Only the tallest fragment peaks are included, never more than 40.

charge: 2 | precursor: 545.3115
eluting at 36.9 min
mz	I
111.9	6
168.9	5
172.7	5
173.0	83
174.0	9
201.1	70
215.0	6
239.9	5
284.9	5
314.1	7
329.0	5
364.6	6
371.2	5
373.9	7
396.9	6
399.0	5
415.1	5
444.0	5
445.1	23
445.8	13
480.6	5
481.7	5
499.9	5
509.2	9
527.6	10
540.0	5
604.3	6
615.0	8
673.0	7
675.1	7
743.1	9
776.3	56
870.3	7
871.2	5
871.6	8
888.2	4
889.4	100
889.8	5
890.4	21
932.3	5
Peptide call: TVLTADDVKK, very strong
Formula: C47H84N12O17; Calculated mass: 1088.6077 Da; Backbone bonds with an ion: 4 of 9; Observed mass: 1088.608 Da; Order taken from the database: T1-V2, D6-K10
Labelled peaks: 173.0 (a2+), 201.1 (b2+), 314.1 (b3+), 415.1 (b4+), 445.1 (y8++), 604.3 (y5+), 776.3 (y7+), 889.4 (y8+)

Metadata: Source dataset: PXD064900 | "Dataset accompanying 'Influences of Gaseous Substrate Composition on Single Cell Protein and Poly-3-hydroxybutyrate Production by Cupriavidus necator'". Species sampled: Cupriavidus necator H16. Cupriavidus necator was grown in bioreactors on different H2:CO2 gas ratios (1:1, 3:1, 8:1) to study single cell protein and PHB production. Cell pellets were sampled on days 0, 1 and 7 for label-free proteomics to compare protein expression across gas ratios and time. Recorded for this sample: strain: H16 (ATCC 17699); material: cell pellet; medium: defined minimal medium DSM 55 modified. Proteolysis was carried out with trypsin. MS/MS acquired on Orbitrap Fusion Lumos. Fragments were measured at unit resolution, so match them within 0.5 m/z.